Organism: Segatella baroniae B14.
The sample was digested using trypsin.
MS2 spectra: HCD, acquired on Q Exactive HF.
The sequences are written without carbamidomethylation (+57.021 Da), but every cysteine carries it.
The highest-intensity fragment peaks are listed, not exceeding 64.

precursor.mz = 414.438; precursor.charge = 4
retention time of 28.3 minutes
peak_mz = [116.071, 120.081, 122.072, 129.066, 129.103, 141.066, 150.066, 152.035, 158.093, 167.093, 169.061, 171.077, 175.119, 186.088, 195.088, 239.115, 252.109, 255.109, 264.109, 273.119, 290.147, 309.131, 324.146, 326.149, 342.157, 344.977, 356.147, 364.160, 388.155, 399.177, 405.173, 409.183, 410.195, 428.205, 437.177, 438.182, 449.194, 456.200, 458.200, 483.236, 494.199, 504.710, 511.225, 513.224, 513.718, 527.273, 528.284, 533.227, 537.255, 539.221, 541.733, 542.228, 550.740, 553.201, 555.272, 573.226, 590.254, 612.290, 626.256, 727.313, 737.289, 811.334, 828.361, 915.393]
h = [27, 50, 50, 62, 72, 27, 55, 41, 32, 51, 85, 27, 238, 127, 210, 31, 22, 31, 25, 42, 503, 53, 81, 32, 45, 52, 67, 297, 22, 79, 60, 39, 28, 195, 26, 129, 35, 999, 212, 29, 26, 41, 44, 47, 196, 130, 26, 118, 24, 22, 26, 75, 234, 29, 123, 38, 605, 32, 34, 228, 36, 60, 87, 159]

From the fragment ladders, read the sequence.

Precursor record: m/z 414.438 | charge 4+ | neutral mass 1653.723 Da.

y series, C-terminal end first, starting from the mass of water plus a proton (19.018):
y1 175.119: +156.101 = R
y2 290.147: +115.028 = D
y3 405.173: +115.026 = D
y4 533.227: +128.054 = Q
y5 590.254: +57.027 = G
y6 727.313: +137.059 = H
y7 828.361: +101.048 = T
y8 915.393: +87.032 = S
From the last y ion up to MH+: 739.34 = a gap of unknown composition

b ladder (N-terminus first), start = proton (1.007):
b2 195.088: +194.081 = a gap that could be G + H
b3 342.157: +147.069 = F
b4 399.177: +57.020 = G
b5 456.200: +57.023 = G
b6 555.272: +99.072 = V
b7 612.290: +57.018 = G

Between the cleavages of b 612.290 and y 915.393, by the precursor mass: 128.05 = Q

Together the steps give [194.081 Da]FGGVGQSTHGQDDR, with each open stretch written as its mass.

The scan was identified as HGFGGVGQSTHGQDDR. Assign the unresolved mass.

HG accounts for the 194.081 gap (calc. 194.080).
Whole peptide: calculated 1653.724 Da, measured 1653.723.

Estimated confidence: high, 99%
Annotated peaks: 120.081 immonium F | 158.093 y1-NH3+ | 167.093 a2+ | 175.119 y1+ | 186.088 int GQ | 195.088 b2+ | 239.115 int TH | 273.119 y2-NH3+ | 290.147 y2+ | 324.146 b3-H2O+ | 326.149 int STH | 342.157 b3+ | 364.160 y6++ | 399.177 b4+ | 405.173 y3+ | 428.205 a5+ | 449.194 y8-H2O++ | 456.200 b5+ | 458.200 y8++ | 513.224 y9-H2O++ | 513.718 y9-NH3++ | 527.273 a6+ | 533.227 y4+ | 537.255 b6-H2O+ | 541.733 y10-H2O++ | 542.228 y10-NH3++ | 550.740 y10++ | 555.272 b6+ | 573.226 y5-NH3+ | 590.254 y5+ | 612.290 b7+ | 727.313 y6+ | 811.334 y7-NH3+ | 828.361 y7+ | 915.393 y8+